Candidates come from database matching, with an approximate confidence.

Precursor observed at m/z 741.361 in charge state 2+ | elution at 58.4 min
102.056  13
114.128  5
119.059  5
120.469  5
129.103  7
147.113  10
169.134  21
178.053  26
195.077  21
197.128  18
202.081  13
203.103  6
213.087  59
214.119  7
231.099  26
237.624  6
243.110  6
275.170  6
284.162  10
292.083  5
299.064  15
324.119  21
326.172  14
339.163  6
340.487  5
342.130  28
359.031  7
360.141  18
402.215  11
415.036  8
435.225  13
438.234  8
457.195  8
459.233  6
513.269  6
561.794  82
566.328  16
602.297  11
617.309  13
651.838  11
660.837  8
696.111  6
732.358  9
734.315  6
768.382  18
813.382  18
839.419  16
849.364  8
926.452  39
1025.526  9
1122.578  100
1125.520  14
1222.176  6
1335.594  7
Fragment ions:
* 147.113 = y1 +K
* 275.170 = y2 +Q
* 438.234 = y3 +Y
* 566.328 = y4 +K
* 768.382 = y6 +SD
* 839.419 = y7 +A
* 926.452 = y8 +S
* 1025.526 = y9 +V
* 513.269 = y9++
* 1122.578 = y10 +P
* 561.794 = y10++
* 231.099 = b2 +[+42.0106]-ST
* 360.141 = b3 +E
* 457.195 = b4 +P
* 1335.594 = b12
* 129.103 = y1-H2O
* 617.309 = y11-H2O++
* 213.087 = b2-H2O
* 342.130 = b3-H2O
* 102.056 = a1
* 203.103 = a2
* 732.358 = precursor-H2O++
* 169.134 = internal-PV-CO
* 197.128 = internal-PV
* 284.162 = internal-PVS
* 326.172 = internal-EPV
Best hit: [+42.0106]-STEPVSASDKYQK
Match probability: 99%
Runners-up: none
Mods: acetylation on the N-terminus
Elemental formula: C63H100N16O25
Explained intensity: 67%
Bonds covered: 10 of 12
Protein match: DNA topoisomerase 2 (TOP2, P06786)
Location: 2-14
Measured neutral mass: 1480.707 Da
Order not fixed by the main ion series: S1-T2, S8-D9

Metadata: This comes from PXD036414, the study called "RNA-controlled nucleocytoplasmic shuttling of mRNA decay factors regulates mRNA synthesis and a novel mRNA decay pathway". Sample species: Saccharomyces cerevisiae. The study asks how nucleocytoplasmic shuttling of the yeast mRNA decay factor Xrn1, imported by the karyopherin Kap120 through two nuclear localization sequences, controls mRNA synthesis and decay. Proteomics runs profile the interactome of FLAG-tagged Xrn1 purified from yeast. Sample conditions: treatment: anti-FLAG pull-down (bait Xrn1-FLAG); extract: SDS-PAGE in-gel tryptic digest. For digestion, trypsin was used. MS instrument: Q Exactive | fragmentation: HCD.